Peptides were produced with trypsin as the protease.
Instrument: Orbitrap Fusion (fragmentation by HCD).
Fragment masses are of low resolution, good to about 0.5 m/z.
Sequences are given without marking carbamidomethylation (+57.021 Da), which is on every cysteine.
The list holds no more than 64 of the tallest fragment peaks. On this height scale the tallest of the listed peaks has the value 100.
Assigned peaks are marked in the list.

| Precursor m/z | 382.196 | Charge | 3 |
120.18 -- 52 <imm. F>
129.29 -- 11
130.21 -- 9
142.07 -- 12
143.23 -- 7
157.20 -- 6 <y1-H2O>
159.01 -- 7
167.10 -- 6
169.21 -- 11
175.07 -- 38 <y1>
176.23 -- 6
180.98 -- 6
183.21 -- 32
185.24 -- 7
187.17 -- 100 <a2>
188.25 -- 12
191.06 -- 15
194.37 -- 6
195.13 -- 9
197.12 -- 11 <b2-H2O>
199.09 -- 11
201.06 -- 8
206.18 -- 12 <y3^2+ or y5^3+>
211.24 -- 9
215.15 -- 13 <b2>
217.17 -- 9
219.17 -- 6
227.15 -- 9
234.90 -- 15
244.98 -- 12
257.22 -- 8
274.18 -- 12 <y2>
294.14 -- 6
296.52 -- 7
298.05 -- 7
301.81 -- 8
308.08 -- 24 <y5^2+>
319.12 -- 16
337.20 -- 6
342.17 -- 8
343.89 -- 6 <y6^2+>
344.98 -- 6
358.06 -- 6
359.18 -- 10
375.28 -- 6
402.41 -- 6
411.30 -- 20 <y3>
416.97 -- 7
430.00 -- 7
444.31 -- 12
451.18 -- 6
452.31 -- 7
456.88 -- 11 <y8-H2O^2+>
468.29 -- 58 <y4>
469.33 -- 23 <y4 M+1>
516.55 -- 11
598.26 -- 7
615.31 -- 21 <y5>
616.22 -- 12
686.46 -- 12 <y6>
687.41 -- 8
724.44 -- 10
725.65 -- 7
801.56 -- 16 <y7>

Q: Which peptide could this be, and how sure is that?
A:
  TLEDAFGHVR	secure